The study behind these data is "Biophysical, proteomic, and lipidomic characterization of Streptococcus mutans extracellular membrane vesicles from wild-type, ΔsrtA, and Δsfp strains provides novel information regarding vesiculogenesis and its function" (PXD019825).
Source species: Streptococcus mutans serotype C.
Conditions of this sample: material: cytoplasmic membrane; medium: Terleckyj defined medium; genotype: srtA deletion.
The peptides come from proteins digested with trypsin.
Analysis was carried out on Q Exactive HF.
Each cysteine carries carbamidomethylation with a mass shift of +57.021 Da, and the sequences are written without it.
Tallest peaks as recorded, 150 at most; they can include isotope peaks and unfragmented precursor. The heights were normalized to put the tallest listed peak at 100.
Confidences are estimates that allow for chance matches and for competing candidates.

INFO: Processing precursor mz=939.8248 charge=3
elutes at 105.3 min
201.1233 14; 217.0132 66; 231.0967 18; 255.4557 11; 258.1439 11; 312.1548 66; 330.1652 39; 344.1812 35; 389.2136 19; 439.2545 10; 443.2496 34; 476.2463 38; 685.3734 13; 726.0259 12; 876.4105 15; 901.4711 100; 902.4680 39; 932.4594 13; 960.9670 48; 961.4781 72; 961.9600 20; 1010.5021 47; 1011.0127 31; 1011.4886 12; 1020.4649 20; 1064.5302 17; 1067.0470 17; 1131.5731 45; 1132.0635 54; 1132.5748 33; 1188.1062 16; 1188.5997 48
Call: VTELLELVGLTDRAENYPSQLSGGQK (0.90)
Elemental formula: C122H201N33O43
Calculated mass: 2816.4556 Da
Share of listed intensity explained: 64%
Protein's organism: Streptococcus mutans
Order taken from the database: V1-T2, L10-N16, P18-L21, G23-K26
Peak annotations: 389.21 y4, 476.25 y5, 901.47 y9, 1064.53 y10, 932.46 y17++, 960.97 y18++, 1010.50 y19++, 1067.05 y20++, 1131.57 y21++, 1188.11 y22++, 201.12 b2, 330.17 b3, 443.25 b4, 685.37 b6, 258.14 y2-NH3, 312.15 b3-H2O, 231.10 int TE, 344.18 int TEL, 902.47 y9 iso1, 1011.01 y19++ iso1